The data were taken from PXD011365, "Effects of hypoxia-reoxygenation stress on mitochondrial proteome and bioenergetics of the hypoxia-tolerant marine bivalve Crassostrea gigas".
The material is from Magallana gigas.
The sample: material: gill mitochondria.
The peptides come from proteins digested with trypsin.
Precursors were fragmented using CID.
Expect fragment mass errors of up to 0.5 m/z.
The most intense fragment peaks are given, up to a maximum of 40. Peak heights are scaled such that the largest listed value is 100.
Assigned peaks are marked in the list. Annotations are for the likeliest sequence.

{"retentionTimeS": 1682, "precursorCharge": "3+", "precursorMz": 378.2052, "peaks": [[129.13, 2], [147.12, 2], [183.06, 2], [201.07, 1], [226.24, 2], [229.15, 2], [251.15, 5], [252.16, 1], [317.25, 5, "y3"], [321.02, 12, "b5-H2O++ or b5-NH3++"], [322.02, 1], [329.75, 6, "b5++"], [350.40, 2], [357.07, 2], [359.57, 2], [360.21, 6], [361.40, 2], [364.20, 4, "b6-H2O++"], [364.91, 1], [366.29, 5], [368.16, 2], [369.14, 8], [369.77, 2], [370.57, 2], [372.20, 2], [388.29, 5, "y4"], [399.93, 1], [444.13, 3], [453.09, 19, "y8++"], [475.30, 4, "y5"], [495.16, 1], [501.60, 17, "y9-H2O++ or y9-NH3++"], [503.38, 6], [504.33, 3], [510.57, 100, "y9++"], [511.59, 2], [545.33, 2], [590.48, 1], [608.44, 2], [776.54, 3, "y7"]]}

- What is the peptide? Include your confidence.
  IDKWDSAAVK (near certain)

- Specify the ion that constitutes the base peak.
  You are looking at y9++ at m/z 510.57, which corresponds to the last 9 residues (DKWDSAAVK), charge 2+.

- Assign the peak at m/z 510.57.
  It is y9++ at m/z 510.57: the last 9 residues (DKWDSAAVK), charge 2+.

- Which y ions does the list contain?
  y3, y4, y5, y7, y8 and y9.